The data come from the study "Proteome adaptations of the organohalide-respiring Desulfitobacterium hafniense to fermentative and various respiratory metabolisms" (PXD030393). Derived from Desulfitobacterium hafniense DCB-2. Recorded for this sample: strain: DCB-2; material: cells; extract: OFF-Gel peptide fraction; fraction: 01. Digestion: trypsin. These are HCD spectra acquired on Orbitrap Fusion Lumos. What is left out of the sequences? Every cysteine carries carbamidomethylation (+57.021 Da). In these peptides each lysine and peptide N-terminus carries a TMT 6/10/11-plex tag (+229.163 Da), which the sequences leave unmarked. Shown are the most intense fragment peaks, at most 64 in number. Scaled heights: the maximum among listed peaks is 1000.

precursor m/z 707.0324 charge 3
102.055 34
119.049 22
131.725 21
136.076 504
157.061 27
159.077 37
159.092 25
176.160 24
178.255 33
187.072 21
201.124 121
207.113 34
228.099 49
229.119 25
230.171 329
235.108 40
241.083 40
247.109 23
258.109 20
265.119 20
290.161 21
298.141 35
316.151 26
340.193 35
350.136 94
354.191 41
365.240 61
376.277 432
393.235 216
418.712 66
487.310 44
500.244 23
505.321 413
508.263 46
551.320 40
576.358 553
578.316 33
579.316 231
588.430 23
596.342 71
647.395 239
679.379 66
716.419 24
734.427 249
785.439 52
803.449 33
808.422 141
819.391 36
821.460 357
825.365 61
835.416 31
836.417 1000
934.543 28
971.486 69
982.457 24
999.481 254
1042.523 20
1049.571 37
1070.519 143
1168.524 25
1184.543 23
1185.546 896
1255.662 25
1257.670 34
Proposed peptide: YWQEYADISSAAEK (confidence 99%)
Modifications: only the fixed ones; Molecular formula: C91[13C]8H145N19[15N]2O30; Calculated mass: 2118.0675 Da; Explained intensity: 89%; Cleavages seen: 12 of 13; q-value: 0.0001; Protein's organism: Desulfitobacterium hafniense; Measured neutral mass: 2118.075 Da; Residues the ladder does not order: Q3-E4
Matched peaks: b4 = 836.417 | b7 = 1185.546 | y3 = 576.358 | Y immonium = 136.076 | y1 = 376.277 | y2 = 505.321 | y6 = 821.460 | intact tag = 230.171 | b5 = 999.481 | y5 = 734.427 | y4 = 647.395 | b2 = 579.316 | b1 = 393.235 | b6 = 1070.519 | a4 = 808.422 | internal IS = 201.124 | internal YAD = 350.136 | a5 = 971.486 | a3 = 679.379 | a1 = 365.240 | y2-H2O = 487.310 | internal YA = 235.108 | a2 = 551.320 | internal SA = 159.077 | y8 = 1049.571 | b4-NH3 = 819.391 | internal DIS-H2O = 298.141 | internal YA-CO = 207.113 | E immonium = 102.055 | y6-H2O = 803.449 | y7 = 934.543 | internal DIS = 316.151 | b7-NH3 = 1168.524 | W immonium = 159.092 | internal DI = 229.119 | y5-H2O = 716.419 | b5-NH3 = 982.457 | internal AD = 187.072 | a6 = 1042.523 | internal QE = 258.109